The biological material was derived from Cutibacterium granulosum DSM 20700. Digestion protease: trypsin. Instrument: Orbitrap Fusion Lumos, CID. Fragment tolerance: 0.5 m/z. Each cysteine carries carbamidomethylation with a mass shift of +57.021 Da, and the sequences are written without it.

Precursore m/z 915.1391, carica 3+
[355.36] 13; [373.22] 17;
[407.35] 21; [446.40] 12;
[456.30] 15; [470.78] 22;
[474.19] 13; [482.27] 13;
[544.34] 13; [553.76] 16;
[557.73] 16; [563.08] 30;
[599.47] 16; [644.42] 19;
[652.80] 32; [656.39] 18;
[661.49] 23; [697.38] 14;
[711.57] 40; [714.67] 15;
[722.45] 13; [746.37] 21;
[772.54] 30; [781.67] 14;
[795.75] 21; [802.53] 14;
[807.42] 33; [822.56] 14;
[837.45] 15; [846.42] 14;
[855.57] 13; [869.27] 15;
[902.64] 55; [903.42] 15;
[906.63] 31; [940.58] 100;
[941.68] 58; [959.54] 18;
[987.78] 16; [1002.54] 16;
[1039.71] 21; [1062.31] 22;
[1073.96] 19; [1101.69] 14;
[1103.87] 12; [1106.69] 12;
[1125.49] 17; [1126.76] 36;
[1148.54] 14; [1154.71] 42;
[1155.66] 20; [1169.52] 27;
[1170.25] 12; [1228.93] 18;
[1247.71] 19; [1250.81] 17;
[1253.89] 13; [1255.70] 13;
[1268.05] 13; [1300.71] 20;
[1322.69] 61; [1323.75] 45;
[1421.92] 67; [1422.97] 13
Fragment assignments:
y4: 446.40
y6: 644.42
y9: 940.58
y10: 1039.71
y11: 1154.71
y12: 1253.89
y14: 1421.92
y14 2+: 711.57
b14 2+: 795.75
b16 2+: 902.64
b11 or y24 2+: 1322.69
y9 iso1: 941.68
y11 iso1: 1155.66
y14 iso1: 1422.97
Best match: VRDYN[Deamidated]CSVVEVPAVDVPQAVVDALK
Confidence in the match: 0.35
Close rivals: other (confidence 0.65)
Observed mass: 2742.395 Da